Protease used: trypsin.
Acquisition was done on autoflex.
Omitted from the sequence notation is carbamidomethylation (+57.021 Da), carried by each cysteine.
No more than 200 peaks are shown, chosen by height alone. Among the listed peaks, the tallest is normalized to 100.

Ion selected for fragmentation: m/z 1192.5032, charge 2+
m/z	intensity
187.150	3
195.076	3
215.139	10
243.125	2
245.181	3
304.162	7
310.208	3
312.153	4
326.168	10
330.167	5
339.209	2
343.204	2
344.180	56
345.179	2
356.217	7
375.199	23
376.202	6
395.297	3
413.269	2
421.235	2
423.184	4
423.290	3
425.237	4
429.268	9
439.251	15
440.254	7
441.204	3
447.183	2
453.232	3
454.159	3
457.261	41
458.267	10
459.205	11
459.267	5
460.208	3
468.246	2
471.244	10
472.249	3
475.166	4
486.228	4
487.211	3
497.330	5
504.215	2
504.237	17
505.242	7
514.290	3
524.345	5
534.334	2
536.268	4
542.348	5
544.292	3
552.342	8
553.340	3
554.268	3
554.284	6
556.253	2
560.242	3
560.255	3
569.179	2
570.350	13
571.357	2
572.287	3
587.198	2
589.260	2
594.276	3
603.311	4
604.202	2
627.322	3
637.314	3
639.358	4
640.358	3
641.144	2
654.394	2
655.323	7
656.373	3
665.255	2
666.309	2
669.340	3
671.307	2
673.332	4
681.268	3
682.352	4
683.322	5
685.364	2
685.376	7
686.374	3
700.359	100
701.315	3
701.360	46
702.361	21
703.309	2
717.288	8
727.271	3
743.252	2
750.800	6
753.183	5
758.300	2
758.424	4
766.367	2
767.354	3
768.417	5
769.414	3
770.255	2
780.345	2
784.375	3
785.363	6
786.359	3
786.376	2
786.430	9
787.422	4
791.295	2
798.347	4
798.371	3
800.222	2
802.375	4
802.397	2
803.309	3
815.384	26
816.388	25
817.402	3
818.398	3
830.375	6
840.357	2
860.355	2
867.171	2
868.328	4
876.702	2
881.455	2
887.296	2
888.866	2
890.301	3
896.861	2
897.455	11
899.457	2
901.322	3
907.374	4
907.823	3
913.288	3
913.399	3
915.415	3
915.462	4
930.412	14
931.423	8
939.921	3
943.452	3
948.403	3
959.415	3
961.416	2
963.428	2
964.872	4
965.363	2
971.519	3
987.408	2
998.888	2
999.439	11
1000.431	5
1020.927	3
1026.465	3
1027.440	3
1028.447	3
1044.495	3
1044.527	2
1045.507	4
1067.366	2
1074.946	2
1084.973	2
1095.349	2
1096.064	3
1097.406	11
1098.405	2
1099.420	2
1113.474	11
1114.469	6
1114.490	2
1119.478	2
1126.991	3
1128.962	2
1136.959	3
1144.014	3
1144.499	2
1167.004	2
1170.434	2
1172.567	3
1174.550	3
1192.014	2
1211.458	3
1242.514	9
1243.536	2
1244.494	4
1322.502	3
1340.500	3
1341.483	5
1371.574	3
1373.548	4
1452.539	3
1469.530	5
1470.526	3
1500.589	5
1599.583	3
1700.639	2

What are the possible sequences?
TIELLDTEEENS(+79.97)DDPVEAER [99%]

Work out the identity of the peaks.
700.359  y6
344.180  b3
701.360  y6 M+1
457.261  b4
815.384  y7
816.388  y7 M+1
375.199  y3
702.361  y6 M+2
504.237  y4
439.251  b4-18
930.412  y8
570.350  b5
999.439  y9-98
1113.474  y10-98
459.205  internal LDTE
897.455  b8-18
1097.406  y9
458.267  b4 M+1
215.139  b2
326.168  b3-18
471.244  internal ELLD
786.430  b7
429.268  a4
1242.514  y11-98
552.342  b5-18
931.423  y8 M+1
505.242  y4 M+1
685.376  b6
440.254  b4-18 M+1
356.217  internal IEL
304.162  y2
1114.469  y10-98 M+1
376.202  y3 M+1
750.800  y13-98(2+)
768.417  b7-18
1469.530  y12
330.167  internal LDT
459.267  b4 M+2
683.322  y6-17
1500.589  y13-98
1045.507  b9 M+1
603.311  y5
915.462  b8
758.424  a7
486.228  y4-18
475.166  internal DTEE
312.153  internal DPV
682.352  y6-18
1044.495  b9
460.208  internal LDTE M+1
472.249  internal ELLD M+1
487.211  y4-17
686.374  b6 M+1
769.414  b7-18 M+1
1340.500  y11
913.399  y8-17
1470.526  y12 M+1
907.823  y15(2+)
1322.502  y11-18
1211.458  y10
1020.927  y17(2+)
798.371  y7-17
1371.574  y12-98
1098.405  y9 M+1
571.357  b5 M+1
791.295  y13-17(2+)

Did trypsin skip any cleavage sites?
There are none.

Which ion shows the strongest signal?
m/z 700.359: y6, the last 6 residues (PVEAER), charge 1+.

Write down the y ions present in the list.
y2, y3, y4, y5, y6, y7, y8, y9, y10, y11, y12, y15 and y17.